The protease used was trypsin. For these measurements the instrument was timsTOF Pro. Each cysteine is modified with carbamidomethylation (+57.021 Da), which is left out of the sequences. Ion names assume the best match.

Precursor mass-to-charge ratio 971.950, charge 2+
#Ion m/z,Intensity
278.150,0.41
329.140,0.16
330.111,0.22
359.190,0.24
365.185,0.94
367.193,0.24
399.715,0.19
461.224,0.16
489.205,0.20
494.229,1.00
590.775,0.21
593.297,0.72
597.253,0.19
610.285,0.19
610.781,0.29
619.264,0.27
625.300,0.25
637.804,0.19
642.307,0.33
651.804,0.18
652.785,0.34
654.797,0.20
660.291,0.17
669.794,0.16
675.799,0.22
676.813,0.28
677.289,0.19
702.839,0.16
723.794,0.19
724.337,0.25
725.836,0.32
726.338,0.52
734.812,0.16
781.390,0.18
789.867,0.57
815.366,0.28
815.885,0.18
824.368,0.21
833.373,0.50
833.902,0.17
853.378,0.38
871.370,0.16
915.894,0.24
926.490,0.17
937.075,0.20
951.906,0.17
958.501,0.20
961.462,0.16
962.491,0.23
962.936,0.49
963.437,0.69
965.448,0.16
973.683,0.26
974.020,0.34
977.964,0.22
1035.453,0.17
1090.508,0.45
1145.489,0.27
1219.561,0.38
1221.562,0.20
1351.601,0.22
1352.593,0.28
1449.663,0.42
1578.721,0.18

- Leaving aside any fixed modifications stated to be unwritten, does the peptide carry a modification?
  No modification to report.

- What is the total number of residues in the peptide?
  16 residues in total.

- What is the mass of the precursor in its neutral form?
  (m/z − 1.00728) × 2 = 1941.885 Da.

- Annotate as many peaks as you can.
  278.150,y2 +MK
365.185,y3 +S
494.229,y4 +E
593.297,y5 +V
724.337,y6 +M
853.378,y7 +E
1145.489,y9 +YE
815.366,y13 2+
642.307,b6
961.462,b8 +RY
1090.508,b9 +E
1219.561,b10 +E
610.285,b10 2+
675.799,b11 2+ +M
1449.663,b12 +V
1578.721,b13 +E
789.867,b13 2+
833.373,b14 2+ +S
871.370,y14-NH3 2+
781.390,b7-NH3
824.368,b14-H2O 2+
962.936,parent-H2O 2+
963.437,parent-NH3 2+

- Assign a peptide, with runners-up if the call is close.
  LAEQAERYEEMVESMK [0.99]